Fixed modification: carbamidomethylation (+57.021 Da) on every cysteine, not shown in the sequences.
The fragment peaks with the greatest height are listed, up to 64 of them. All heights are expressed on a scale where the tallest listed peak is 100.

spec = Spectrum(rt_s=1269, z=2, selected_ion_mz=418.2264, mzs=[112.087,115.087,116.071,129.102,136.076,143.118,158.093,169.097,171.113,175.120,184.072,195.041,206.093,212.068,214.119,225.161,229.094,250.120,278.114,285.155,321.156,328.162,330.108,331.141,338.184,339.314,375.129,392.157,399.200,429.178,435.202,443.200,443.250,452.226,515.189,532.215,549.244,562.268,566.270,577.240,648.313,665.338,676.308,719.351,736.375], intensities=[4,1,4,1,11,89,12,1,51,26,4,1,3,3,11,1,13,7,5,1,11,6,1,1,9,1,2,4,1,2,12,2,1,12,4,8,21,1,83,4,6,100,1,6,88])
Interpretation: VAVNNYR
Estimated confidence: 99%
Mods: none
Molecular formula: C36H58N12O11
Theoretical neutral mass: 834.4348 Da
Mass error: +4.1 ppm
Share of listed intensity explained: 92%
Bond coverage: 6 of 6
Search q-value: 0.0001
Neutral mass: 834.438 Da
Order not fixed by the main ion series: none
Fragment annotation: 112.09 is imm(R-NH3); 136.08 is imm(Y); 143.12 is a2; 158.09 is y1-NH3; 171.11 is b2; 175.12 is y1; 214.12 is int(VN); 229.09 is int(NN); 250.12 is int(NY-CO); 278.11 is int(NY); 285.16 is int(AVN); 321.16 is y2-NH3; 328.16 is int(VNN); 338.18 is y2; 392.16 is int(NNY); 399.20 is int(AVNN); 435.20 is y3-NH3; 452.23 is y3; 549.24 is y4-NH3; 566.27 is y4; 648.31 is y5-NH3; 665.34 is y5; 719.35 is y6-NH3; 736.38 is y6

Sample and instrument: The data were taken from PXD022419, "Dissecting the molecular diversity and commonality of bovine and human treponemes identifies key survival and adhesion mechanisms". Conditions of this sample: material: cell pellet. Proteins were proteolysed with trypsin. Tandem mass spectra were obtained on Q Exactive.